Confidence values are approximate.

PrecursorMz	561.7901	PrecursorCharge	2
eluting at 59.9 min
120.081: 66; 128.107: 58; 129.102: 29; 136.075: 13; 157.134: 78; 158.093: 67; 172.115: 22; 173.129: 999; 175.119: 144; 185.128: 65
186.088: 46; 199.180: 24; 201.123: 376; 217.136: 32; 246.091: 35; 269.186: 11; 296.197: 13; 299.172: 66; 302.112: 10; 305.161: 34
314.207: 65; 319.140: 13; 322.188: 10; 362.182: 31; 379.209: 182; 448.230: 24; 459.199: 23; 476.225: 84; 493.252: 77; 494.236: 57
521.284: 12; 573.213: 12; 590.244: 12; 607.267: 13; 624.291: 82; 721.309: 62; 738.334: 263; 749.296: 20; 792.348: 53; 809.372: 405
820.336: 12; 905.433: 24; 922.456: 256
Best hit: SIIANMNGFR
Chance of being right: 99%
Other possibilities: -
Mods: none | Elemental formula: C48H79N15O14S | Theoretical neutral mass: 1121.5652 Da | Cleavages seen: 8 of 9 | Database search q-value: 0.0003 | Protein: LemA family protein (TDE_0955, Q73P44) | Protein positions: 174-183 | Neutral mass: 1121.566 Da | Order taken from the database: S1-I2
Assignments: Imm-F at 120.081 | int. IA-CO at 157.134 | y1-NH3 at 158.093 | a2 at 173.129 | y1 at 175.119 | int. IA at 185.128 | int. AN at 186.088 | b2 at 201.123 | int. NM at 246.091 | b3-H2O at 296.197 | int. IAN at 299.172 | y2-NH3 at 305.161 | b3 at 314.207 | int. NGF at 319.140 | y2 at 322.188 | y3-NH3 at 362.182 | y3 at 379.209 | y4-NH3 at 476.225 | y4 at 493.252 | y5-NH3 at 607.267 | y5 at 624.291 | y6-NH3 at 721.309 | y6 at 738.334 | y7-NH3 at 792.348 | y7 at 809.372 | y8-NH3 at 905.433 | y8 at 922.456

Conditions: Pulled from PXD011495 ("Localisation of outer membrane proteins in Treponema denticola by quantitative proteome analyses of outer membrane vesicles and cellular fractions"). Taxon: Treponema denticola ATCC 35405. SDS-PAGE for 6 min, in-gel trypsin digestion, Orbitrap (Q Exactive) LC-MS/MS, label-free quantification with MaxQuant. The digest was prepared with trypsin. Acquisition was done on Q Exactive.